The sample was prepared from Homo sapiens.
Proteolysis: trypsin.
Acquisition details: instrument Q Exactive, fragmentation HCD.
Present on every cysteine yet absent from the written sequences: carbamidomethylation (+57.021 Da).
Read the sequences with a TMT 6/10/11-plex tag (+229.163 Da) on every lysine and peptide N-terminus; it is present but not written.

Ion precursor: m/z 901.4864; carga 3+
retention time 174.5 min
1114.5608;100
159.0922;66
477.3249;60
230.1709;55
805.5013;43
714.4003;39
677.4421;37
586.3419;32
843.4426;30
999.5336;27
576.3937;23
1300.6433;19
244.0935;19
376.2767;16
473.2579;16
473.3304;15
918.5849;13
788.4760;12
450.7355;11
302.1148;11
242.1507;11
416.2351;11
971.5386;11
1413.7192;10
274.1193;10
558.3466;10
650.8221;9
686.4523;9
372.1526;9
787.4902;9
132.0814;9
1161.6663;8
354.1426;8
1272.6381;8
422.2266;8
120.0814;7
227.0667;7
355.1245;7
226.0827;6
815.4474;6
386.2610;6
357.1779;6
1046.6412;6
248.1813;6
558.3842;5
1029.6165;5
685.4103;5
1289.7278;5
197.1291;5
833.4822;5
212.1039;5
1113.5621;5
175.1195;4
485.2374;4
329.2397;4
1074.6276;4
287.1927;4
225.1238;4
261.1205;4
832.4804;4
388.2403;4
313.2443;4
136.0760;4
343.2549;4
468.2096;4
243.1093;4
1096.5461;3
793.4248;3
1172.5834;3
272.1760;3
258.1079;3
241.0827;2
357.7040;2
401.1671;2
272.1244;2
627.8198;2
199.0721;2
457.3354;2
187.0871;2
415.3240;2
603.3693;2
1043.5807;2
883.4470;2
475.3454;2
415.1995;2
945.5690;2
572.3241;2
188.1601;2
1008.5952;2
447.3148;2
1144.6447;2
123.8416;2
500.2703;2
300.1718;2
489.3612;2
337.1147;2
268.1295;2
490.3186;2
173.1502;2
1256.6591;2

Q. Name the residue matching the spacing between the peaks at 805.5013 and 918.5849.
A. The observed gap, 113.0836, agrees with the residue mass of leucine or isoleucine (L/I), 113.0841.

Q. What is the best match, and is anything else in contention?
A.
- GEGLQEGVDWLQDQIQTVKT [confident]

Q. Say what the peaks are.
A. 159.0922 [immonium W], 230.1709 [whole tag], 242.1507 [LQ internal], 244.0935 [QD internal], 258.1079 [QE internal], 272.1244 [GVD internal], 272.1760 [WL-CO internal], 274.1193 [DW-CO internal], 287.1927 [b1], 300.1718 [WL internal], 302.1148 [DW internal], 357.1779 [LQD internal], 372.1526 [QDQ internal], 388.2403 [a2], 401.1671 [EGVD internal], 415.1995 [DWL internal], 416.2351 [b2], 457.3354 [VK internal], 473.2579 [b3], 477.3249 [y2], 485.2374 [LQDQ internal], 558.3466 [a4], 558.3842 [y3-H2O], 576.3937 [y3], 586.3419 [b4], 677.4421 [y4], 714.4003 [b5], 787.4902 [y5-H2O], 788.4760 [y5-NH3], 805.5013 [y5], 815.4474 [a6], 843.4426 [b6], 883.4470 [b7-NH3], 918.5849 [y6], 971.5386 [a8], 999.5336 [b8], 1029.6165 [y7-NH3], 1046.6412 [y7], 1096.5461 [b9-H2O], 1114.5608 [b9], 1144.6447 [y8-NH3], 1161.6663 [y8], 1272.6381 [a10], 1289.7278 [y9], 1300.6433 [b10], 1413.7192 [b11]
Likely co-fragmented peptide: LGDGLFLQCCEEVAELYPK (3+, m/z 900.47): 376.2767 [y1], 473.3304 [y2], 572.3241 [b4], 685.4103 [b5], 832.4804 [b6], 945.5690 [b7]